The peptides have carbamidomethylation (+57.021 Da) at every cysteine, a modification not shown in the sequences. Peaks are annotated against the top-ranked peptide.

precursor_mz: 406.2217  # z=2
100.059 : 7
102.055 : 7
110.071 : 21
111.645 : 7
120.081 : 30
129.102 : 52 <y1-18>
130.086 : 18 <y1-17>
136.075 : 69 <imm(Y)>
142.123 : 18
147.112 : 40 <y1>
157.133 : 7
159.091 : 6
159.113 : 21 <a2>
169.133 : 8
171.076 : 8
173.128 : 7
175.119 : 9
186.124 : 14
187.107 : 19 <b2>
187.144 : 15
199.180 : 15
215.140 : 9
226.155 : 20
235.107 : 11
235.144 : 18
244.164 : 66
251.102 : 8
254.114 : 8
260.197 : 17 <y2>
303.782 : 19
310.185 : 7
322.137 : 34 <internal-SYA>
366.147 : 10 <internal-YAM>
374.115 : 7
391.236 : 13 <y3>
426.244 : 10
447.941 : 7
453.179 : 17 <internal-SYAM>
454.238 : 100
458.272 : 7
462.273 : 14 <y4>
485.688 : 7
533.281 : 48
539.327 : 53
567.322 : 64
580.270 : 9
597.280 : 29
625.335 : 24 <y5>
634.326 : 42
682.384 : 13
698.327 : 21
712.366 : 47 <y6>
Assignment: VSYAMIK - very strong, 99%
Mods: none
Molecular formula: C37H62N8O10S
Calculated monoisotopic mass: 810.4310 Da
Precursor mass error: -2.6 ppm
Intensity explained: 34%
Bonds covered: 6 of 6
Precursor neutral mass: 810.429 Da
Stretches of unproven order: none

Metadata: The sample under study is from Actinia fragacea. Experimental condition: extract: SDT buffer protein extract, trypsin digest. Enzyme: trypsin. Mass spectrometer Q Exactive HF, fragmentation HCD.